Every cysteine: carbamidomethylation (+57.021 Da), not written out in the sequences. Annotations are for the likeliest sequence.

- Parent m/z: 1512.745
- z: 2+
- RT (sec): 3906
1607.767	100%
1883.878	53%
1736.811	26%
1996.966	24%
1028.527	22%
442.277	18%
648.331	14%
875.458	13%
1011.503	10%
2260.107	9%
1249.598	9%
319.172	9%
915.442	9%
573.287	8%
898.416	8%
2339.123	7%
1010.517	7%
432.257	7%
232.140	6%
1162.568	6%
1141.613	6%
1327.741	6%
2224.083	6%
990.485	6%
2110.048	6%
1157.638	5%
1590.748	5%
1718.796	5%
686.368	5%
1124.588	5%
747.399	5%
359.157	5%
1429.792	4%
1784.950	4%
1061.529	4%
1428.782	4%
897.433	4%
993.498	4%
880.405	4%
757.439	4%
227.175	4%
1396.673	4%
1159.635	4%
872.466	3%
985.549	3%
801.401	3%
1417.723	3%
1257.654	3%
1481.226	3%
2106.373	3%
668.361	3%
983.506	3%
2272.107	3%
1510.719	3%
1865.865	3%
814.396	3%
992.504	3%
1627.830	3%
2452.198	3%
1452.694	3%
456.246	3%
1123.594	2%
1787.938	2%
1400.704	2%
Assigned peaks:
| m/z | ion |
|---|---|
| 227.175 | int. LI |
| 232.140 | y(2) |
| 319.172 | y(3) |
| 359.157 | int. TEQ |
| 432.257 | y(4) |
| 456.246 | int. IDNL |
| 573.287 | b(5) |
| 648.331 | y(6) |
| 668.361 | b(6)-18 |
| 686.368 | b(6) |
| 747.399 | y(7) |
| 801.401 | b(7) |
| 875.458 | y(8) |
| 897.433 | b(8)-18 |
| 898.416 | b(8)-17 |
| 915.442 | b(8) |
| 990.485 | y(9) |
| 1010.517 | b(9)-18 |
| 1011.503 | b(9)-17 |
| 1028.527 | b(9) |
| 1061.529 | y(10) |
| 1123.594 | b(10)-18 |
| 1124.588 | b(10)-17 |
| 1141.613 | b(10) |
| 1162.568 | y(11) |
| 1249.598 | y(12) |
| 1396.673 | y(13) |
| 1400.704 | b(12)-17 |
| 1417.723 | b(12) |
| 1510.719 | y(14) |
| 1590.748 | y(15)-17 |
| 1607.767 | y(15) |
| 1718.796 | y(16)-18 |
| 1736.811 | y(16) |
| 1865.865 | y(17)-18 |
| 1883.878 | y(17) |
| 1996.966 | y(18) |
| 2110.048 | y(19) |
| 2224.083 | y(20) |
| 2339.123 | y(21) |
| 2452.198 | y(22) |
Call: LTTEQIDNLIFEPNFSTADQVSELSGR (0.99)
Theoretical neutral mass: 3023.4724 Da
Intensity explained: 81%
Bonds covered: 20 of 26
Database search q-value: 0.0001
Observed mass: 3023.475 Da
Stretches of unproven order: L1-Q5, S22-E23, G26-R27

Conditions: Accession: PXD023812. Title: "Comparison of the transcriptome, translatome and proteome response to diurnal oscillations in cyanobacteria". Biological source: Synechocystis sp. PCC 6803 substr. GT-I. The sample: strain: PCC 6803 substrain GT-I; material: cells; medium: BG-11; setting: turbidostat photobioreactor, artificial day-night light regime, 7% CO2. Protease used: trypsin. Fragmentation by HCD; spectra measured on Q Exactive HF.